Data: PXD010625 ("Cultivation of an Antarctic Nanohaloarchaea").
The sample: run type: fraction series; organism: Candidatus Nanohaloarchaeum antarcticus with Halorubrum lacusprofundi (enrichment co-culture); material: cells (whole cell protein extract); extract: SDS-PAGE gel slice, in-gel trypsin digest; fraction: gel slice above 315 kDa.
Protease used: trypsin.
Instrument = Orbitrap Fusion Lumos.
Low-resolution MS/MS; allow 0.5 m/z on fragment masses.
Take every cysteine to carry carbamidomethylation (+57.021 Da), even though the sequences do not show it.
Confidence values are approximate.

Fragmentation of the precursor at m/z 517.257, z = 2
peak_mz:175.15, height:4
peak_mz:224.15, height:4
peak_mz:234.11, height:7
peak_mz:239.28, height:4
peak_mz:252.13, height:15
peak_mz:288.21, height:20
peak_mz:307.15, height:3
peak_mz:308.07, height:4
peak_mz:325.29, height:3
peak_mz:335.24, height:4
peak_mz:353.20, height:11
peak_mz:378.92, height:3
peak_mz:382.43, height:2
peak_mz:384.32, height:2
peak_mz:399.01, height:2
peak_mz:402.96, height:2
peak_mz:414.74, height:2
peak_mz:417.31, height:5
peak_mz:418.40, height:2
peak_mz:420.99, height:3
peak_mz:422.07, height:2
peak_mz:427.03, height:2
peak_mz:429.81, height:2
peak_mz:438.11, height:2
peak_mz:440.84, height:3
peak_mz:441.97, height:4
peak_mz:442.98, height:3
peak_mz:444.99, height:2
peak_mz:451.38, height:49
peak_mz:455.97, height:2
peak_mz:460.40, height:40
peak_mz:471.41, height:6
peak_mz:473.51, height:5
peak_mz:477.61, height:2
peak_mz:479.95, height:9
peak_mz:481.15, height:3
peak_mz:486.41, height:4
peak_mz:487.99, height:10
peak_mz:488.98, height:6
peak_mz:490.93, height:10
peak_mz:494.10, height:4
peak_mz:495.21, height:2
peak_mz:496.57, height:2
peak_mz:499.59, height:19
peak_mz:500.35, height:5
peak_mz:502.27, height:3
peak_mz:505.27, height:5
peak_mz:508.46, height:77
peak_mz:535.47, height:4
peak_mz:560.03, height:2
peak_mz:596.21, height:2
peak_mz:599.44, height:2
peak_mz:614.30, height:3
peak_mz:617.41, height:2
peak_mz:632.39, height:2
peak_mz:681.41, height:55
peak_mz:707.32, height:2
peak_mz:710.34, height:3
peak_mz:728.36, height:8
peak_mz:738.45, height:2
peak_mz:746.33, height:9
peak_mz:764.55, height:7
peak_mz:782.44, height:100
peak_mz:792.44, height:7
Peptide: GGHTYTEIR
Assignment confidence: 0.99
Modifications: none; Matched intensity: 70%; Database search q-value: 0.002; Measured neutral mass: 1032.499 Da; Order taken from the database: Y5-T6
Peak assignments:
782.44,y6
508.46,parent-H2O²⁺
681.41,y5
451.38,y7-H2O²⁺
460.40,y7²⁺
288.21,y2
252.13,b3
353.20,b4
746.33,b7
479.95,y8-H2O²⁺
728.36,b7-H2O
234.11,b3-H2O
417.31,y3
175.15,y1
224.15,a3
335.24,b4-H2O
617.41,b6